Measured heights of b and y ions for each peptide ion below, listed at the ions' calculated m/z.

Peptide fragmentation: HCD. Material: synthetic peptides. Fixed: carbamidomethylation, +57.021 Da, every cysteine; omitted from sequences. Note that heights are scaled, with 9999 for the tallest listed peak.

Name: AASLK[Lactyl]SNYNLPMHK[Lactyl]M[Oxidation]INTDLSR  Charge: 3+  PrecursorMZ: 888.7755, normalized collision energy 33
143.08;4677 [b2] 175.12;7304 [y1] 230.11;7636 [b3] 262.15;1294 [y2]
272.16;882 [b5^2] 343.20;2544 [b4] 375.24;8129 [y3] 490.26;726 [y4]
543.31;1099 [b5] 591.31;1091 [y5] 651.83;3183 [y10^2] 705.35;3056 [y6]
717.35;1138 [y11^2] 765.87;9999 [y12^2] 818.44;2505 [y7] 822.42;2074 [y13^2]
879.44;1277 [y14^2] 960.97;1936 [y15^2] 965.47;1944 [y8] 1017.99;1772 [y16^2]
1021.49;1487 [b9] 1061.51;6669 [y17^2] 1134.58;699 [b10] 1161.56;2218 [y18^2]
1165.59;3584 [y9] 1302.65;2204 [y10] 1433.69;816 [y11] 1530.74;6420 [y12]

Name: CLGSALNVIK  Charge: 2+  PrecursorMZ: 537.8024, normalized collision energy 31
147.11;5566 [y1] 260.20;3198 [y2] 274.12;4130 [b2] 331.14;2710 [b3]
359.27;779 [y3] 401.25;269 [y8^2] 418.18;527 [b4] 473.31;779 [y4]
586.39;917 [y5] 657.43;1612 [y6] 716.34;227 [b7] 744.46;721 [y7]
801.48;9999 [y8] 815.41;164 [b8] 914.57;1282 [y9]

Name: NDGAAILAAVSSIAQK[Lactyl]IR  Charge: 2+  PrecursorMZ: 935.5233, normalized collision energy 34
175.12;3625 [y1] 230.08;1660 [b2] 287.10;2469 [b3] 288.20;962 [y2]
358.14;2702 [b4] 429.17;3935 [b5] 488.32;1509 [y3] 542.26;1465 [b6]
616.38;1034 [y4] 687.41;1894 [y5] 800.50;1086 [y6] 887.53;2749 [y7]
896.48;590 [b10] 974.56;8022 [y8] 1073.63;5141 [y9] 1144.67;8388 [y10]
1215.71;8051 [y11] 1328.79;9999 [y12] 1441.87;2839 [y13] 1512.91;1611 [y14]

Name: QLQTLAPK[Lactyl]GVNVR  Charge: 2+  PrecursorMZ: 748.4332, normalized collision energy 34
175.12;1111 [y1] 242.15;1295 [b2] 274.19;130 [y2] 370.21;762 [b3]
388.23;276 [y3] 421.25;1042 [y7^2] 456.77;178 [y8^2] 471.26;323 [b4]
544.32;746 [y5] 744.44;335 [y6] 841.49;9999 [y7] 912.53;6806 [y8]
1025.61;2491 [y9] 1126.66;3283 [y10] 1254.72;2861 [y11]